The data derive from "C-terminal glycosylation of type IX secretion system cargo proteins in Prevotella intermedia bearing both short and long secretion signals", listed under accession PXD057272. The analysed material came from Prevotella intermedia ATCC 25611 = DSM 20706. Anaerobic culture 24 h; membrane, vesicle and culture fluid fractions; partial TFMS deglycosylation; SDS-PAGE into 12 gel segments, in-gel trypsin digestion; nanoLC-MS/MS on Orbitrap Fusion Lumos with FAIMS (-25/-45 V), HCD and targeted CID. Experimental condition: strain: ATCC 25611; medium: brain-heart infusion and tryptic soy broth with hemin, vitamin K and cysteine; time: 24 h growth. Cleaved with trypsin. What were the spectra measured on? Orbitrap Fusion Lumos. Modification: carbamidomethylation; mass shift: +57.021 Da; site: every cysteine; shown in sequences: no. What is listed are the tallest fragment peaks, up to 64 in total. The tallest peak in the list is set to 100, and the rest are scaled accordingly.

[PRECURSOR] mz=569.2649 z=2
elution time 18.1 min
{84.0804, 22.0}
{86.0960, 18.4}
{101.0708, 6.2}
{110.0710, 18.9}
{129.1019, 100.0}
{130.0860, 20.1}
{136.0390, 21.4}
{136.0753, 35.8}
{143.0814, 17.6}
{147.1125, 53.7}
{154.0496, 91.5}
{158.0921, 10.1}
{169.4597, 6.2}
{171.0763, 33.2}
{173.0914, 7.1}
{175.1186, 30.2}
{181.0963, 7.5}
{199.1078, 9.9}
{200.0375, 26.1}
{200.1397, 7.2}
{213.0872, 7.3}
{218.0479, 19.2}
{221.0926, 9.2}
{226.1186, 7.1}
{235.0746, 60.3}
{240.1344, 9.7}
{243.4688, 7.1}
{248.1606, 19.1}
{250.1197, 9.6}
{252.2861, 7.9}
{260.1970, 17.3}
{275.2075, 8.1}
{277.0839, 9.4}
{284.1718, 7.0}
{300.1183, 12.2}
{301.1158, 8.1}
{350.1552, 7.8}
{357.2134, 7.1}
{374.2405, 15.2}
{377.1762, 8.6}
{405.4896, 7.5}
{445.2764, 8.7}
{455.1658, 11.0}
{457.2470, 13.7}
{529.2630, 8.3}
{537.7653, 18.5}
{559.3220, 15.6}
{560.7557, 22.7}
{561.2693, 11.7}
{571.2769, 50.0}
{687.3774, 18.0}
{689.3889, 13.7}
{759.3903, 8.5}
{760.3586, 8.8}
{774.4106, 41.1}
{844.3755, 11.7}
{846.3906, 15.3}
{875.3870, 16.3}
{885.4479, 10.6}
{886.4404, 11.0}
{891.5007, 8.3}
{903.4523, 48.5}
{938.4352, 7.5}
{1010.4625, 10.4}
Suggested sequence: SM[+15.9949]ESGANANLK
Est. probability: 99%
PTMs: oxidation on M2
Formula: C44H76N14O19S
Precursor mass error: +1.8 ppm
Matched intensity: 44%
Bond coverage: 8 of 10
Protein: MotA/TolQ/ExbB proton channel family protein (CLI71_07610, A0A0H5B5E1)
Interpreted peaks: 84.08 imm. K-NH3, 86.10 imm. L/I, 129.10 y1-H2O, 130.09 y1-NH3, 147.11 y1, 171.08 b2-CH4SO, 235.07 b2, 260.20 y2, 300.12 b3-CH4SO, 357.21 y3-NH3, 374.24 y3, 445.28 y4, 559.32 y5, 560.76 p-NH3^2, 687.38 y7, 774.41 y8, 885.45 y9-H2O, 903.45 y9